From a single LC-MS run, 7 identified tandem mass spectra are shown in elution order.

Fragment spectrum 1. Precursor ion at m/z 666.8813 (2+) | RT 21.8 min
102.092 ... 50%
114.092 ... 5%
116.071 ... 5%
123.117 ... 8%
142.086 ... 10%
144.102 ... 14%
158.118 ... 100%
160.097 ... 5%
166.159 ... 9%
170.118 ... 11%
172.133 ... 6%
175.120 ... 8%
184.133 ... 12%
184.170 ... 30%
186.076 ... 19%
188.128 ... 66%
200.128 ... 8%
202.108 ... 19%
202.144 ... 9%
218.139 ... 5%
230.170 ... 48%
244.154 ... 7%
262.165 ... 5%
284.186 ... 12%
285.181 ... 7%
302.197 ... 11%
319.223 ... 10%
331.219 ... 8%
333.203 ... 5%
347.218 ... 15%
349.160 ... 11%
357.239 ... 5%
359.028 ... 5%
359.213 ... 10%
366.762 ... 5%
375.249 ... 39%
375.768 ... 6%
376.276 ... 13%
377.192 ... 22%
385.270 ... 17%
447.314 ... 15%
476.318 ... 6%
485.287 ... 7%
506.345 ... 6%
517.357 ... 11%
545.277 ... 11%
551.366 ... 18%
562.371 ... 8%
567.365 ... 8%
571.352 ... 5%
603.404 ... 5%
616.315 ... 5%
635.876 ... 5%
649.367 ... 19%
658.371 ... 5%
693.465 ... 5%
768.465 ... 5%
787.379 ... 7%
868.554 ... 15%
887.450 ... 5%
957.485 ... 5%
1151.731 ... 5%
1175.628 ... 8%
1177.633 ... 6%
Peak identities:
230.170 → tag ion
331.219 → a1+
359.213 → b1+
376.276 → y1+
447.314 → y2+
545.277 → b3+
603.404 → y4+
616.315 → b4+
658.371 → prec-NH3++
787.379 → b6+
957.485 → b8+
Possible sequences:
1. [+229.1629]-EGEANGVAK[+229.1629] 90%

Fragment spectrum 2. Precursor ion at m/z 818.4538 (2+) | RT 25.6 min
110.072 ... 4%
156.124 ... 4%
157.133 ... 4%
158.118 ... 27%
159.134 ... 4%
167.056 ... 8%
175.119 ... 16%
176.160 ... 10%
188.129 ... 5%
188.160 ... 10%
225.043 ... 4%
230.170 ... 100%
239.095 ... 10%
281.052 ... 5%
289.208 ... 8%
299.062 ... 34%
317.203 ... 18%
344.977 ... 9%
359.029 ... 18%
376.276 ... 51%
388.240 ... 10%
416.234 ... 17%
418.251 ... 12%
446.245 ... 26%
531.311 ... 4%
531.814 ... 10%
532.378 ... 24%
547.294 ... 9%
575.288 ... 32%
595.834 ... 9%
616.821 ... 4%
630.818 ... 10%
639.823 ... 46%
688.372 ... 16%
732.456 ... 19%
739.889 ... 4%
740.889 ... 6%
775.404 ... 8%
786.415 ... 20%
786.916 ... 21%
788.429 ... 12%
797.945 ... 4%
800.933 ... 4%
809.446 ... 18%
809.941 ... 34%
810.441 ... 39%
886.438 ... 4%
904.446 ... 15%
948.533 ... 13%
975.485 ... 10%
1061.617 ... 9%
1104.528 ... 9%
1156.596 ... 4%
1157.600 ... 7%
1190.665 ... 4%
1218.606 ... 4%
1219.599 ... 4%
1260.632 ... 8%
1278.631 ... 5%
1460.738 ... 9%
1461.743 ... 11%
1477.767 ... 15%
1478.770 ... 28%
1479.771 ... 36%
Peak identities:
230.170 → tag ion
289.208 → a1+
317.203 → b1+
376.276 → y1+
418.251 → a2+
446.245 → b2+
531.311 → y7++
532.378 → y2+
547.294 → a3+
575.288 → b3+
595.834 → y8++
630.818 → b9++
688.372 → b4+
732.456 → y4+
775.404 → b5+
809.446 → prec-H2O++
809.941 → prec-NH3++
810.441 → prec-NH3++ iso1
886.438 → b6-H2O+
904.446 → b6+
948.533 → y6+
975.485 → b7+
1061.617 → y7+
1104.528 → b8+
1190.665 → y8+
1260.632 → b9+
Possible sequences:
1. [+229.1629]-SEELSEAERK[+229.1629] 99%

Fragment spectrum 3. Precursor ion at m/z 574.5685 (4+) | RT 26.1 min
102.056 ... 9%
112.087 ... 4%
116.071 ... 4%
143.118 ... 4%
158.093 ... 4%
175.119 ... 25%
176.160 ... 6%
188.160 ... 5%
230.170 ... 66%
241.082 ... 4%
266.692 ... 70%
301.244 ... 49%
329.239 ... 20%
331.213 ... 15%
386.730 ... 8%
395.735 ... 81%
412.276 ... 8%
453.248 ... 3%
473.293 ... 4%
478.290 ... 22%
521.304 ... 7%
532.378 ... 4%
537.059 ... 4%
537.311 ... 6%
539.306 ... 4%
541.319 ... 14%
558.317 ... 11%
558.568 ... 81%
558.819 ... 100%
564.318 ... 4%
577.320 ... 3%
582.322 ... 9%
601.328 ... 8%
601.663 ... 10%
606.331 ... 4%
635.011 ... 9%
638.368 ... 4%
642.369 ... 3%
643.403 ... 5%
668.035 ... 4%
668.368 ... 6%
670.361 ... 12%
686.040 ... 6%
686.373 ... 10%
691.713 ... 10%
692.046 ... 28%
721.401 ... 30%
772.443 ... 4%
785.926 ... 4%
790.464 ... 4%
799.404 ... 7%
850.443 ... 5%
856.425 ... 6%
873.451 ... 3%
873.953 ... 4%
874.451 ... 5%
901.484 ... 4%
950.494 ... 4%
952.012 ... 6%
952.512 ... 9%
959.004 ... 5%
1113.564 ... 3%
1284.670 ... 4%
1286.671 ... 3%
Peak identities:
102.056 → immonium E
112.087 → immonium R-NH3
158.093 → y1-NH3+
175.119 → y1+
230.170 → tag ion
266.692 → y2++
301.244 → a1+
329.239 → b1+
331.213 → y3++
386.730 → y4-H2O++
395.735 → y4++
412.276 → b2-CH4SO+
453.248 → y5++
478.290 → y8+++
521.304 → y9+++
532.378 → y2+
541.319 → b3-CH4SO+
558.568 → prec-CH4SO++++
558.819 → prec-CH4SO++++ iso1
564.318 → y10+++
577.320 → a3+
643.403 → internal GLK[+229.1629]D
670.361 → b4-CH4SO+
790.464 → y4+
799.404 → b5-CH4SO+
856.425 → b6-CH4SO+
901.484 → y11-H2O++
Possible sequences:
1. [+229.1629]-VM[+15.9949]EEEGLK[+229.1629]DEEK[+229.1629]R 99%

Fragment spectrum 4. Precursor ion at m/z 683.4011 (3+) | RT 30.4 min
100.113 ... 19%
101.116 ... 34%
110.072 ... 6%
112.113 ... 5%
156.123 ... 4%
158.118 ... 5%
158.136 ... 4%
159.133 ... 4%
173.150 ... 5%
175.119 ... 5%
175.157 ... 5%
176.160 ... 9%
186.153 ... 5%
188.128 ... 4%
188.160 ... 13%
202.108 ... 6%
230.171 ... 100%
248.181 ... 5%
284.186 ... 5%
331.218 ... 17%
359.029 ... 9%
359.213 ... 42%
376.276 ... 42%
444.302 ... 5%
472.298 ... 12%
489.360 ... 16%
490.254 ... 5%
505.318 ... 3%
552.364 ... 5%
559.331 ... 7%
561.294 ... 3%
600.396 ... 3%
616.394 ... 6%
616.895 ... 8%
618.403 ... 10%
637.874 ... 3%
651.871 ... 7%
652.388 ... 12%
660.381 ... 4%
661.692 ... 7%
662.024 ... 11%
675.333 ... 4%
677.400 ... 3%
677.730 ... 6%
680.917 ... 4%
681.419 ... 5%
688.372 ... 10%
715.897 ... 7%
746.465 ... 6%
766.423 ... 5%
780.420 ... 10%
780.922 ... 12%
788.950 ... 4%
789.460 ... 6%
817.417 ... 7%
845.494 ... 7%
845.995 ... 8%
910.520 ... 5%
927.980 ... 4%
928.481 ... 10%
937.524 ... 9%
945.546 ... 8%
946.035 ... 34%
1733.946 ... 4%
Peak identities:
230.171 → tag ion
331.218 → a1+
359.213 → b1+
376.276 → y1+
444.302 → a2+
472.298 → b2+
489.360 → y2+
552.364 → y5++
559.331 → b3+
600.396 → y3-H2O+
616.394 → y6++
616.895 → y6++ iso1
618.403 → y3+
651.871 → b7++
660.381 → a4+
677.400 → prec-H2O+++
677.730 → prec-NH3+++
680.917 → y7++
681.419 → y7++ iso1
688.372 → b4+
715.897 → b8++
746.465 → y4+
780.420 → b9++
780.922 → b9++ iso1
788.950 → y9++
817.417 → b5+
845.494 → y10++
845.995 → y10++ iso1
Possible sequences:
1. [+229.1629]-ELSEEQK[+229.1629]QEIK[+229.1629] 99%

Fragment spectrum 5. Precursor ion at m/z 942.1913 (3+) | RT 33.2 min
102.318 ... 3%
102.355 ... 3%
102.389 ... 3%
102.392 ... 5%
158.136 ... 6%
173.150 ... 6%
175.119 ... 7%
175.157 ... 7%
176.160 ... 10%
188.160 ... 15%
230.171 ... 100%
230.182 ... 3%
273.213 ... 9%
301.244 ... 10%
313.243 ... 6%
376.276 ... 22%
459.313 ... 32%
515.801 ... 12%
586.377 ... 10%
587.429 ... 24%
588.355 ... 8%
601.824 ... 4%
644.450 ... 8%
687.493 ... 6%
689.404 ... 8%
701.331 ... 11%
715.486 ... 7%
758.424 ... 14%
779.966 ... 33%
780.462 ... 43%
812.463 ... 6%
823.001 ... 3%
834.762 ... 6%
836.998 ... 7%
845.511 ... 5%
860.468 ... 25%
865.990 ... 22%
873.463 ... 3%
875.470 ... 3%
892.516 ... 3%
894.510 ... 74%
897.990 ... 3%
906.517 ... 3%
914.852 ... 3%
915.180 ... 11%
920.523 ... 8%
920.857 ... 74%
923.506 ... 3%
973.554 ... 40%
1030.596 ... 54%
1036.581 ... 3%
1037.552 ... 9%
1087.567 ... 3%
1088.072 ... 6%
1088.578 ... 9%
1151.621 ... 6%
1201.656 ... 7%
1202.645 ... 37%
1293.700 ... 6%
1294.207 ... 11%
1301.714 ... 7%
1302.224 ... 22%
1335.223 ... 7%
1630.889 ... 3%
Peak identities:
230.171 → tag ion
376.276 → y1+
459.313 → y2-CH4SO+
515.801 → b6++
586.377 → internal DK[+229.1629]L
587.429 → b1+
588.355 → y3-CH4SO+
601.824 → b8++
644.450 → b2+
687.493 → a3+
689.404 → y4-CH4SO+
715.486 → b3+
780.462 → b9++
836.998 → b10++
860.468 → y11-H2O++
865.990 → y12-CH4SO++
894.510 → b11++
897.990 → y12++
920.857 → prec-CH4SO+++
973.554 → y7-CH4SO+
1030.596 → b6+
1036.581 → b14++
1037.552 → y7+
1088.578 → y8-CH4SO+
1151.621 → b16++
1201.656 → y9-CH4SO+
1202.645 → b8+
Possible sequences:
1. [+229.1629]-K[+229.1629]GAAEDGDK[+229.1629]LDIGNTEM[+15.9949]K[+229.1629] 99%

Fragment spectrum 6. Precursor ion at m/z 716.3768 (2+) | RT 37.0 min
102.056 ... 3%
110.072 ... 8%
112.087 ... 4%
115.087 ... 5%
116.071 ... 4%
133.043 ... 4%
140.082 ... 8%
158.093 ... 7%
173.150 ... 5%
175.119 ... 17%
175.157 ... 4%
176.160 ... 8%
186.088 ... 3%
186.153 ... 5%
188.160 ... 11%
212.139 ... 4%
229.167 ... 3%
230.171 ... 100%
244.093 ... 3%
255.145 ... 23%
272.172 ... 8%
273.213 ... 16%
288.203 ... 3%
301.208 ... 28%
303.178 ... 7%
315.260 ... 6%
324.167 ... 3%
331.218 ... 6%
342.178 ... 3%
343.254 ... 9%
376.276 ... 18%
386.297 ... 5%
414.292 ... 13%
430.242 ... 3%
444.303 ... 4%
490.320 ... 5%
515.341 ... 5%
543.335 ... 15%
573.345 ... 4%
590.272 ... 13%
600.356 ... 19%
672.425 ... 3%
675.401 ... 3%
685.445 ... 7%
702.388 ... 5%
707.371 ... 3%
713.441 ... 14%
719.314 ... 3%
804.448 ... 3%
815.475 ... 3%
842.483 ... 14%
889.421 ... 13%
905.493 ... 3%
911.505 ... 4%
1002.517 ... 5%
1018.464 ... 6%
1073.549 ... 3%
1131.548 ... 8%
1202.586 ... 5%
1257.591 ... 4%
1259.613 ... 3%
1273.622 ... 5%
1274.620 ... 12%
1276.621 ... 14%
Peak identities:
102.056 → immonium E
112.087 → immonium R-NH3
133.043 → immonium C(cam)
158.093 → y1-NH3+
175.119 → y1+
230.171 → tag ion
255.145 → y2-NH3+
272.172 → y2+
273.213 → a1+
301.208 → b1+
342.178 → y3-NH3+
386.297 → a2+
414.292 → b2+
430.242 → y4+
515.341 → a3+
543.335 → b3+
590.272 → y5+
600.356 → b4+
685.445 → a5+
707.371 → prec-H2O++
713.441 → b5+
719.314 → y6+
842.483 → b6+
889.421 → y8+
1002.517 → b7+
1018.464 → y9+
1073.549 → b8+
1131.548 → y10+
Possible sequences:
1. [+229.1629]-ALEGIEC[+57.0215]ASPR 99%

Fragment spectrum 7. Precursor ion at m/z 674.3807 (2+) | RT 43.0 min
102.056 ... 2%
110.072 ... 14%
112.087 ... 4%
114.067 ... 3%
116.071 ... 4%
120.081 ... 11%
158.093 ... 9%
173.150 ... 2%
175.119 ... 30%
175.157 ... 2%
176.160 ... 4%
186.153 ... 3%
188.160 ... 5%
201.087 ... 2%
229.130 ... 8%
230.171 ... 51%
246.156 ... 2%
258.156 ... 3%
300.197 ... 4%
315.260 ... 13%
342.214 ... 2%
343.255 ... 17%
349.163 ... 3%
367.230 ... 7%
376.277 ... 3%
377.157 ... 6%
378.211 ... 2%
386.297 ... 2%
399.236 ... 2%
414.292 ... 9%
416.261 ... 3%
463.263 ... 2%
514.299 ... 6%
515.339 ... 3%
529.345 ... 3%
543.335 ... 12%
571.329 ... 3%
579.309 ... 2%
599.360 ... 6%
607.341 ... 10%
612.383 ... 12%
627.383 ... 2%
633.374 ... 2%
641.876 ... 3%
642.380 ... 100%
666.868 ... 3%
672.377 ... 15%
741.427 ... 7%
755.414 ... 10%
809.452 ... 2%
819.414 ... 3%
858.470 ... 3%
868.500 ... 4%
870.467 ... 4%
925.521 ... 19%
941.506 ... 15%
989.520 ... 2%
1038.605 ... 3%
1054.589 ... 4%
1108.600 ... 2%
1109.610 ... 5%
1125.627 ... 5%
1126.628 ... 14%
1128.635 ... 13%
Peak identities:
102.056 → immonium E
112.087 → immonium R-NH3
158.093 → y1-NH3+
175.119 → y1+
229.130 → y2-NH3+
230.171 → tag ion
246.156 → y2+
315.260 → a1+
342.214 → y3-NH3+
343.255 → b1+
386.297 → a2+
399.236 → y4-NH3+
414.292 → b2+
416.261 → y4+
515.339 → a3+
529.345 → y5+
543.335 → b3+
612.383 → y6-CH4SO+
642.380 → prec-CH4SO++
672.377 → b4+
741.427 → y7-CH4SO+
755.414 → b5-CH4SO+
819.414 → b5+
868.500 → b6-CH4SO+
870.467 → y8-CH4SO+
925.521 → b7-CH4SO+
941.506 → y9-CH4SO+
989.520 → b7+
1038.605 → b8-CH4SO+
Possible sequences:
1. [+229.1629]-LAEEM[+15.9949]LGLAR 99%

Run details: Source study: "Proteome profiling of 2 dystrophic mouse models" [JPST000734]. Taxon: Mus musculus. Sample details: strain: C57BL/6 background; material: tibialis anterior muscle; health: mixed: healthy and Duchenne muscular dystrophy models; time: 16 weeks of age; multiplexed genotypes: wild type, mdx, mdx52 (3 mice each); fraction: IEF fraction 47. Proteins were digested with trypsin. Measured on Q Exactive (HCD).